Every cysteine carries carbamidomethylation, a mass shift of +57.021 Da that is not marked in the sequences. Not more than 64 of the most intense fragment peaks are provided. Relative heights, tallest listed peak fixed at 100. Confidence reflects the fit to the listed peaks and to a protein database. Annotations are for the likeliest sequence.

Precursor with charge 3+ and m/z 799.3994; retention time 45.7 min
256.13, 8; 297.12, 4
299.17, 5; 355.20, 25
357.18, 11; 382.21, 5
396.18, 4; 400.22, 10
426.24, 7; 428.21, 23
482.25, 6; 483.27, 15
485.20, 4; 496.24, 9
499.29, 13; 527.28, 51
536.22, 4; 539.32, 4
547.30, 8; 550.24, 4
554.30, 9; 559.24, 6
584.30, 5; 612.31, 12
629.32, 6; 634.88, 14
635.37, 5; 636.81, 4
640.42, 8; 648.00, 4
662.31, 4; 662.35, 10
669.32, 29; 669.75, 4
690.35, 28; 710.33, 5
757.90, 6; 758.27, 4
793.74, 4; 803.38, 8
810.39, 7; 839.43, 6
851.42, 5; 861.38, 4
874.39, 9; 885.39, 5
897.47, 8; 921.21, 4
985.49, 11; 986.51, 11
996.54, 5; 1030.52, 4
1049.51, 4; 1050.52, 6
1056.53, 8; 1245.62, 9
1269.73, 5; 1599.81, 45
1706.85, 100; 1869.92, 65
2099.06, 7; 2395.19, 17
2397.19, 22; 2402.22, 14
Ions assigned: y5 = 483.27, y6 = 612.31, y8 = 897.47, y9 = 996.54, y16 = 1706.85, y17 = 1869.92, y19 2+ = 1049.51, b4 = 299.17, b5 = 428.21, b6 = 527.28, b7 = 690.35, a5 = 400.22, a6 = 499.29, a7 = 662.35, prec-NH3 3+ = 793.74, int GGLE = 357.18
Candidates, best first:
* AGGLEVYPVEDAAQVVWEAAHGK, very likely, 90%
Mods: none | Chemical formula: C108H162N28O34 | Calculated mass: 2395.1808 Da | Precursor mass error: -1.9 ppm | Share of listed intensity explained: 47% | Cleavages seen: 8 of 22 | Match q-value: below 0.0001 | Protein: SDR family dehydrogenase, group 9 (CCNA_03061, A0A0H3CC91) | Location: 217-239 | Taxon: Caulobacter vibrioides | Neutral mass: 2395.176 Da | Order not fixed by the main ion series: A1-L4, P8-Q14, V16-W17, A19-K23

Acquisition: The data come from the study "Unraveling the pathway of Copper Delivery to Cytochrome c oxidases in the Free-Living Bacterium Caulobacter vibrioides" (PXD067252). Sample origin: Caulobacter vibrioides NA1000. Conditions of this sample: strain: NA1000; material: whole cells. The proteins underwent trypsin digestion. Data acquired on timsTOF Pro.